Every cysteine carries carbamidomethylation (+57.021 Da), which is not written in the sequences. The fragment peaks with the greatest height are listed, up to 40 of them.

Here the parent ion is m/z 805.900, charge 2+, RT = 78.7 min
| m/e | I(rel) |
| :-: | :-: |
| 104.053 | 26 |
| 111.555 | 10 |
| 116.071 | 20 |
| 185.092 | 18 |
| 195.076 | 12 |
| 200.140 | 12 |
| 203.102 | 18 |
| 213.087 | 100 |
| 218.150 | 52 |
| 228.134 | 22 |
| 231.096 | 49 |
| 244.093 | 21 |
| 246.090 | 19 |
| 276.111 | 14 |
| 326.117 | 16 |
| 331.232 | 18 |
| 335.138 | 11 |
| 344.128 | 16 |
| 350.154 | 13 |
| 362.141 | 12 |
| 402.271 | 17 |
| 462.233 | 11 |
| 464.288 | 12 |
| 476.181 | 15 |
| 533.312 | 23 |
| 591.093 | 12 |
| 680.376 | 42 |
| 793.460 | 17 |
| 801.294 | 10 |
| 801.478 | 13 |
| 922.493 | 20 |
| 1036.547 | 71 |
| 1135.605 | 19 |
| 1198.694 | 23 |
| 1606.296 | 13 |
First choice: (ac)-TSMNVNEIFMAIAK
ID confidence: 90%
Monoisotopic mass: 1609.7844 Da
Protein: Ras-related protein Rab-5A (RAB5A, P20339)
Location: 166-179
Order taken from the database: T1-S2, A13-K14
Fragment assignments: 218.15 (y_2+), 331.23 (y_3+), 402.27 (y_4+), 533.31 (y_5+), 680.38 (y_6+), 793.46 (y_7+), 922.49 (y_8+), 1036.55 (y_9+), 1135.61 (y_10+), 231.10 (b_2+), 362.14 (b_3+), 476.18 (b_4+), 200.14 (y_2-H2O+), 213.09 (b_2-H2O+), 344.13 (b_3-H2O+), 801.29 (b_7-NH3+), 116.07 (a_1+), 203.10 (a_2+), 244.09 (internal-NE), 246.09 (internal-MN), 350.15 (internal-FMA), 104.05 (imm(M))

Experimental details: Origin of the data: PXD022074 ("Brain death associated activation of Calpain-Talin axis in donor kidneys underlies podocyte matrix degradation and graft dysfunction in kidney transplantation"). In terms of species, the sample is from Homo sapiens. Conditions of this sample: run type: fraction series; material: kidney cortex biopsy, pooled; fraction: gel slice 19. The sample was digested using trypsin. Spectra were acquired on Q Exactive HF.